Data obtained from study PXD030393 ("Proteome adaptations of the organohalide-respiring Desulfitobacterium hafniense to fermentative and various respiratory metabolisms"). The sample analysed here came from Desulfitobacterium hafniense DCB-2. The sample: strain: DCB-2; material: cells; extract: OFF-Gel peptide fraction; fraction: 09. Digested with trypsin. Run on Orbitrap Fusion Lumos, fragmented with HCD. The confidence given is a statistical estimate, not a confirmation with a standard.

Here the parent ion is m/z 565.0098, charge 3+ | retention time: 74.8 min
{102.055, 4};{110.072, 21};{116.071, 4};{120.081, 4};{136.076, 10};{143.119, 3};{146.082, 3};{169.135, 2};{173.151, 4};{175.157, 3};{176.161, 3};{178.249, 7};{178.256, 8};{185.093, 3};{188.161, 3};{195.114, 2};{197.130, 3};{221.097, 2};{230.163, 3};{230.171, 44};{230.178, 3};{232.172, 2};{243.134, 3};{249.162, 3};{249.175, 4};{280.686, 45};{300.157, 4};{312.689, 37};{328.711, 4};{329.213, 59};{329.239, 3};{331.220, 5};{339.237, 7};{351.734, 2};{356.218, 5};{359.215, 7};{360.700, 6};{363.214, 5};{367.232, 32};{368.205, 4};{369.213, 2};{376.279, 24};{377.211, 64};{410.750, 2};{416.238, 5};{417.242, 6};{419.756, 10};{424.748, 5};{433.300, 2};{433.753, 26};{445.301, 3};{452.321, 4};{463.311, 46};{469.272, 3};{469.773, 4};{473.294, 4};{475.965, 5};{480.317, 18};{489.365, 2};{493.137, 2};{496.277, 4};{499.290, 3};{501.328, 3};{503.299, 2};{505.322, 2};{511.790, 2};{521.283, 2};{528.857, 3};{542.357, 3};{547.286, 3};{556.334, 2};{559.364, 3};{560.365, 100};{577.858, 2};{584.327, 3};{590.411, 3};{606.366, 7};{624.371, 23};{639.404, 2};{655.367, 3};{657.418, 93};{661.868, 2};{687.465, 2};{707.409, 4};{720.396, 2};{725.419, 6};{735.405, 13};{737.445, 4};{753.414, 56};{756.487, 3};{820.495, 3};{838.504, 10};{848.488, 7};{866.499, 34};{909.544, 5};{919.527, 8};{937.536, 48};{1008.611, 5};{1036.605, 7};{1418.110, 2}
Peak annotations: nothing assigned
Suggested sequence: no reliable match
Observed mass: 1692.008 Da